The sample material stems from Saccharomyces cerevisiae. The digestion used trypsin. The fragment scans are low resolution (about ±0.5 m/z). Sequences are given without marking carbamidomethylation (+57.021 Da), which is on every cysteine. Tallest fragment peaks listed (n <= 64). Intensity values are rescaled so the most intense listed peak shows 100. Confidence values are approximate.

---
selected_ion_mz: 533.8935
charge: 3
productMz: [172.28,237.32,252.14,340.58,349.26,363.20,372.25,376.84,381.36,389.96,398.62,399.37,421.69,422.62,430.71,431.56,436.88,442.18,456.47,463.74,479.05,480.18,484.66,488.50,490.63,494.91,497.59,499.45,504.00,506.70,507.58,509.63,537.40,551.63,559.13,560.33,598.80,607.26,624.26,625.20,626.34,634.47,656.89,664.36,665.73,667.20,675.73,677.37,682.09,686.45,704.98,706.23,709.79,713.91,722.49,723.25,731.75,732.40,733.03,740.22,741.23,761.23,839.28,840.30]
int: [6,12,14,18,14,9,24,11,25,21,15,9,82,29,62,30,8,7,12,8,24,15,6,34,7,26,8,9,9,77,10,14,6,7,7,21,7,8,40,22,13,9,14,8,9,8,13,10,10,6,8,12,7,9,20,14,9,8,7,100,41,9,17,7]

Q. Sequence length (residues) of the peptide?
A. A total of 13 residues.

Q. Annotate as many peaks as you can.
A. {"y5": 624.26, "y6²⁺": 381.36, "y7²⁺": 430.71, "y12²⁺": 731.75, "b2": 252.14, "b6": 740.22, "b7": 839.28, "y7-H2O²⁺": 421.69, "y5-NH3 or b5-H2O": 607.26, "b6 13C": 741.23, "b7 13C": 840.30}

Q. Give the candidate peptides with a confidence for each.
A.
- HNEEDDVHTQM[Oxidation]TK 98%